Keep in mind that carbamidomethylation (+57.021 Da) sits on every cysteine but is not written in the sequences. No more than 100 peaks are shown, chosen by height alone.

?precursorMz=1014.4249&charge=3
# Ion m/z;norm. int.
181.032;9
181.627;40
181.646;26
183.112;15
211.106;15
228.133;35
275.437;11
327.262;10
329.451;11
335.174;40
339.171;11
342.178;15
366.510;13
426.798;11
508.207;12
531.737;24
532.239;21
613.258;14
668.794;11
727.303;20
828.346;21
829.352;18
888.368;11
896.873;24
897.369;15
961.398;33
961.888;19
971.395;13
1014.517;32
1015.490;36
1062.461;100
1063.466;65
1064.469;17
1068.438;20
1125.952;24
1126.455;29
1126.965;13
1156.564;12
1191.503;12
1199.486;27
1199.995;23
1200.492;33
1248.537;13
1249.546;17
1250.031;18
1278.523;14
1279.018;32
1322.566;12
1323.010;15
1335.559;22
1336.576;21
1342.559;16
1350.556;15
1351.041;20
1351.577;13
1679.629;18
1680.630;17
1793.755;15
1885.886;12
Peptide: LNNGSGTFDDVELDNDSGEPHTNYDGMK, probability 0.99
Modified residues: none | Precursor error: -3.3 ppm | Cleavages seen: 18 of 27 | Organism: Saccharomyces cerevisiae
Matched peaks: 335.174 y3 +GMK, 613.258 y5 +YD, 727.303 y6 +N, 828.346 y7 +T, 1062.461 y9 +PH, 531.737 y9(2+), 1191.503 y10 +E, 1248.537 y11 +G, 1335.559 y12 +S, 1679.629 y15 +DND, 896.873 y16(2+) +L, 961.398 y17(2+) +E, 1068.438 y19(2+) +DV, 1125.952 y20(2+) +D, 1199.486 y21(2+) +F, 1250.031 y22(2+) +T, 1278.523 y23(2+) +G, 1350.556 y25(2+) +GS, 228.133 b2 +LN, 342.178 b3 +N, 1249.546 b12, 1793.755 b17, 211.106 b2-NH3, 888.368 b9-H2O, 532.239 y9(2+) 13C, 829.352 y7 13C, 897.369 y16(2+) 13C, 1063.466 y9 13C, 1064.469 y9 13C2, 1126.455 y20(2+) 13C, 1126.965 y20(2+) 13C2, 1199.995 y21(2+) 13C, 1200.492 y21(2+) 13C2, 1279.018 y23(2+) 13C, 1680.630 y15 13C

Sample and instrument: The material is from Saccharomyces cerevisiae. Experimental condition: strain: BY4741; material: isolated vacuoles; genotype: vps35 deletion; time: stationary phase. Digestion of the proteins employed trypsin. The fragmentation method was HCD, and the measurements were made on Orbitrap Eclipse.